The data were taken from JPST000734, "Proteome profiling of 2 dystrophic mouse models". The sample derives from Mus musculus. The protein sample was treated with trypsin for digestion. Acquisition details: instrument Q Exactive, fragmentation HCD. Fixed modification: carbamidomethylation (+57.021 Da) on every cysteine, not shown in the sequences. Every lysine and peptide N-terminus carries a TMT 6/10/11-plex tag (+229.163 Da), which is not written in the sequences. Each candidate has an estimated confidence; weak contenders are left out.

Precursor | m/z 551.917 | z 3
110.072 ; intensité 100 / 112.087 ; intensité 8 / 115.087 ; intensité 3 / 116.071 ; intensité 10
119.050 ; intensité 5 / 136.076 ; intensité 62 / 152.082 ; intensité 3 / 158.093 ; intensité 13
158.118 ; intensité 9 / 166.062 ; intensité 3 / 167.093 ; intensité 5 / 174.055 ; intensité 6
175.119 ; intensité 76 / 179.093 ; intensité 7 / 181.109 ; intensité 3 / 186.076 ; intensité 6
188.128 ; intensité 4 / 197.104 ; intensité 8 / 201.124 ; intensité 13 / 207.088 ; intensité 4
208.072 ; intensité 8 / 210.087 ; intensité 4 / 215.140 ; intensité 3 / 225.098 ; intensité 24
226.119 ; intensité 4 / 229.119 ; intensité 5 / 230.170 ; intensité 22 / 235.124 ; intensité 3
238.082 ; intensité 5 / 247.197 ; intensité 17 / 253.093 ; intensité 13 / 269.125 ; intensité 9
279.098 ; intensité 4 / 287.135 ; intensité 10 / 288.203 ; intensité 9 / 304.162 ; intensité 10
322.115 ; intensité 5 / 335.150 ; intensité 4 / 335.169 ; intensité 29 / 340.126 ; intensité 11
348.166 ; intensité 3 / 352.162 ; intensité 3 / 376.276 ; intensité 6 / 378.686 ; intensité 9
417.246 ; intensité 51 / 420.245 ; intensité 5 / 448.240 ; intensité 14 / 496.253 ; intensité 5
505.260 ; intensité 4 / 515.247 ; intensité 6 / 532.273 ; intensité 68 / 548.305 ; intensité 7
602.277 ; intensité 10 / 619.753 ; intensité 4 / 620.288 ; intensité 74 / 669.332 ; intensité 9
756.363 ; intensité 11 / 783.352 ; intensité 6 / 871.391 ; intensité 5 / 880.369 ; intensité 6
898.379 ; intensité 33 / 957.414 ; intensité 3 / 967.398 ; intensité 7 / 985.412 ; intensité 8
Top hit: W[Dioxidation]GDYDSHDIER (fairly confident, 90%)
Elemental formula: C68[13C]4H101N18[15N]O26
Intensity explained: 82%
Protein: Pre-mRNA-processing-splicing factor 8 (Prpf8, Q99PV0)
Location: 1668-1678
Taxon: Mus musculus
Observed mass: 1652.729 Da
Explained peaks:
ion	m/z
H immonium	110.072
y1	175.119
b3	620.288
y4	532.273
Y immonium	136.076
y3	417.246
b5	898.379
y5(2+)	335.169
internal SH	225.098
tag ion	230.170
b1	448.240
internal HD	253.093
y1-NH3	158.093
internal DI-CO	201.124
y6	756.363
internal DSH	340.126
y2-NH3	287.135
y2	304.162
b3-H2O	602.277
y5	669.332
y6(2+)	378.686
R-NH3 immonium	112.087
b6	985.412
internal SH-CO	197.104
b6-H2O	967.398
b5-H2O	880.369
b4	783.352
y4-NH3	515.247
internal DI	229.119
y7	871.391
a1	420.245
internal DSH-H2O	322.115
internal SH-H2O	207.088
internal DY	279.098
b2	505.260
a6	957.414